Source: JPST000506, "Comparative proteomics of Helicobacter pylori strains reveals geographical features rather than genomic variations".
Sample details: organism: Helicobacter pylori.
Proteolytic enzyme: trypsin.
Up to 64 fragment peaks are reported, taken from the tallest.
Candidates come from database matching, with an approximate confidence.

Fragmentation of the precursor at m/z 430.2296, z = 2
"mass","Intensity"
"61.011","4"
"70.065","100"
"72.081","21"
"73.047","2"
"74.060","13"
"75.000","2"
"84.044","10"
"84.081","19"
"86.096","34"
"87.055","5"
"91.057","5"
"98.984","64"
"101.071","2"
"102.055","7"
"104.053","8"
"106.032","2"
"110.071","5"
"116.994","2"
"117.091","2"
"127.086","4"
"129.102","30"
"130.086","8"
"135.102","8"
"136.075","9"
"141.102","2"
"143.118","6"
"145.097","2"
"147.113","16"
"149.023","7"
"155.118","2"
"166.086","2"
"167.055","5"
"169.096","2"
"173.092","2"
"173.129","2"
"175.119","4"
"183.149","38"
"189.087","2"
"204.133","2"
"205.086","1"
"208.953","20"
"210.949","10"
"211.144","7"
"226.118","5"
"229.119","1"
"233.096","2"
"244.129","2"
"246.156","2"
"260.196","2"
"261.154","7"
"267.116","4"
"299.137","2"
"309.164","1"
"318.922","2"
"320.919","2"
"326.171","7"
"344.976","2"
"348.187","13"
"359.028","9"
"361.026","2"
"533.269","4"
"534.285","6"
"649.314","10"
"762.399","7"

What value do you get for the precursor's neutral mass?
A neutral mass of 858.445 Da follows from (m/z − 1.00728) × 2.

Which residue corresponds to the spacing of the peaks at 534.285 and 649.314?
The gap is 115.029, which matches aspartate (D), residue mass 115.027.

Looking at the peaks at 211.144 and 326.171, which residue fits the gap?
Difference 115.027, in line with aspartate (D) (residue mass 115.027).

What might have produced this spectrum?
PLDSVSNK
How sure: almost certain, 99%

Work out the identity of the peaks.
imm. P = 70.065; a2 = 183.149; imm. L/I = 86.096; y1-18 = 129.102; imm. V = 72.081; imm. K-17 = 84.081; y1 = 147.113; y3 = 348.187; y6 = 649.314; y1-17 = 130.086; y2 = 261.154; y7 = 762.399; b2 = 211.144; b3 = 326.171; y5 = 534.285; imm. N = 87.055; y2-17 = 244.129; int(LD) = 229.119

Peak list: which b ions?
b2 and b3.

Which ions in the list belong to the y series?
y1, y2, y3, y5, y6 and y7.

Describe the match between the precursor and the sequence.
Theoretical m/z 430.2296; mass error -0.1 ppm.